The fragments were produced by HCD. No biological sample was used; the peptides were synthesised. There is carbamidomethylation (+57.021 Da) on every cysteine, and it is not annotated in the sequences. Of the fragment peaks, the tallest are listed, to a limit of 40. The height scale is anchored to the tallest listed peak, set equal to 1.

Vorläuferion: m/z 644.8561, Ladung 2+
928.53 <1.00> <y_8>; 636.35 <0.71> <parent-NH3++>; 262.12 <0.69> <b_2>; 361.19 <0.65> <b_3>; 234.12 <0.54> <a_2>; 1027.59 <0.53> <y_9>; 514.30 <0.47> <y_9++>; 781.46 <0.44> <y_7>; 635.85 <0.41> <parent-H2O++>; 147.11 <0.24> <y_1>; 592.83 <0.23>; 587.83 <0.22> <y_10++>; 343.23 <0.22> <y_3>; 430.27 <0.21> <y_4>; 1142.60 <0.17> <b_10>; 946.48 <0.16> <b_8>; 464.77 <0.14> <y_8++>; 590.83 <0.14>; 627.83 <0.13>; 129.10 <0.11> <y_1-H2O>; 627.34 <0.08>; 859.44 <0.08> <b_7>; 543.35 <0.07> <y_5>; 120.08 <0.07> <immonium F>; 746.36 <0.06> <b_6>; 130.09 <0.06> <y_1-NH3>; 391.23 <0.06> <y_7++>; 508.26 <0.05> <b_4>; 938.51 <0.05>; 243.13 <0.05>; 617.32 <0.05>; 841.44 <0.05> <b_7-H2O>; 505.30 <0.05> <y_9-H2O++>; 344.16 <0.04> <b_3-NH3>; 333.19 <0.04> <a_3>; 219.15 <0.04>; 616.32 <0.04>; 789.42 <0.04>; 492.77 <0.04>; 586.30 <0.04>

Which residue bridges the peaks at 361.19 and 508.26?
It works out to 147.07, which fits phenylalanine (F) (residue mass 147.07).

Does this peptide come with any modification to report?
No modifications to list.

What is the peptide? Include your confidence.
NFVFHTLSPVK
Assignment confidence: 99%
Other possibilities: none close

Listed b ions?
b2, b3, b4, b6, b7, b8 and b10.